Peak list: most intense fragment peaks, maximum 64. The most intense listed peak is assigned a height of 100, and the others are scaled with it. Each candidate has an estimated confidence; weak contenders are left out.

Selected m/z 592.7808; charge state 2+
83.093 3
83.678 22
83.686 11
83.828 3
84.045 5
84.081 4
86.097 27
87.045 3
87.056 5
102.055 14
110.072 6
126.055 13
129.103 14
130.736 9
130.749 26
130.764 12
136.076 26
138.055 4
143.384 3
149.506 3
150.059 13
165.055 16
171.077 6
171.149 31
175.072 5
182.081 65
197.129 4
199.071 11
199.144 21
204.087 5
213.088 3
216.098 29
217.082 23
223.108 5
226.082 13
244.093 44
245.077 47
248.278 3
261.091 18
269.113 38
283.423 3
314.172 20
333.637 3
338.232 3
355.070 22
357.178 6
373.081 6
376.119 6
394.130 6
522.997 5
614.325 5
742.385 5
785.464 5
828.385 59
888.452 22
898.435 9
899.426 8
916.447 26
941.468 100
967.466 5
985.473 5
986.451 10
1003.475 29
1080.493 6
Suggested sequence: NEITRGGSTSY 0.99
PTMs: none; Formula: C48H77N15O20; Error: +0.1 ppm; Protein: Fibrinogen alpha chain (FGA, P02671); Species: Homo sapiens; Order not shown by the fragments: N1-E2, T4-R5, G6-T9
Interpreted peaks: y9 (941.468), y1 (182.081), y8 (828.385), b2 (244.093), y2 (269.113), b10 (1003.475), a2 (216.098), L/I immonium (86.097), Y immonium (136.076), b9 (916.447), a9 (888.452), E immonium (102.055), b2-H2O (226.082), b10-NH3 (986.451), b9-H2O (898.435), b9-NH3 (899.426), b3 (357.178), b10-H2O (985.473), b5 (614.325), E-H2O immonium (84.045), a1 (87.056)

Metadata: The analysed material came from Homo sapiens. The spectra come from peptides that were not subjected to protease digestion. Spectrometer: orbitrap.